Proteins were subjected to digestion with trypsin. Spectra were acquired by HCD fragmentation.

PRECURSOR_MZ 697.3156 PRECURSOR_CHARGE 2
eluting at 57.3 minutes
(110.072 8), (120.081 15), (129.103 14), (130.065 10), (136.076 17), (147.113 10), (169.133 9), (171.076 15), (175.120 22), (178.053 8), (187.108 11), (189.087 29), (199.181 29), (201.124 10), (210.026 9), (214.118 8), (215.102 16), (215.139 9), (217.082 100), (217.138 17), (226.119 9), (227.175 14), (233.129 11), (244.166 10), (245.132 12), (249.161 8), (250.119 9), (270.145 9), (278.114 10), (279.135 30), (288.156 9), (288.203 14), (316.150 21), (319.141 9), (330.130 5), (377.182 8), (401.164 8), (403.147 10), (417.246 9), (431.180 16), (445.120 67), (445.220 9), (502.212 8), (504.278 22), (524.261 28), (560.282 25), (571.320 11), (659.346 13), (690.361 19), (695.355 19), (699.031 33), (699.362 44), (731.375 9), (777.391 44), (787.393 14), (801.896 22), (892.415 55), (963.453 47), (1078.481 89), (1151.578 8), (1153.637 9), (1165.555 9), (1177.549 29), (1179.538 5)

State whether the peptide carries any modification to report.
The answer is no.

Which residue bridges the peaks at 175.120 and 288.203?
The residue matching the gap of 113.083 is leucine or isoleucine (L/I), residue mass 113.084.

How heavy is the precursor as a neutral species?
1392.617 Da, from (m/z − 1.00728) × 2.

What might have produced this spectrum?
1. TDVDADSWSEIR 0.99

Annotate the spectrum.
175.120 (y1); 288.203 (y2); 417.246 (y3); 504.278 (y4); 690.361 (y5); 777.391 (y6); 892.415 (y7); 963.453 (y8); 1078.481 (y9); 1177.549 (y10); 217.082 (b2); 316.150 (b3); 431.180 (b4); 502.212 (b5); 189.087 (a2); 288.156 (a3); 187.108 (internal DV-CO); 215.102 (internal DV); 330.130 (internal DVD); 401.164 (internal DVDA)

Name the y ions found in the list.
y1, y2, y3, y4, y5, y6, y7, y8, y9 and y10.

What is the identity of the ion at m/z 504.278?
The peak at m/z 504.278 comes from y4, that is, the last 4 residues (SEIR), charge 1+.

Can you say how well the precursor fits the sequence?
By calculation the m/z is 697.3151, which means an error of +0.7 ppm.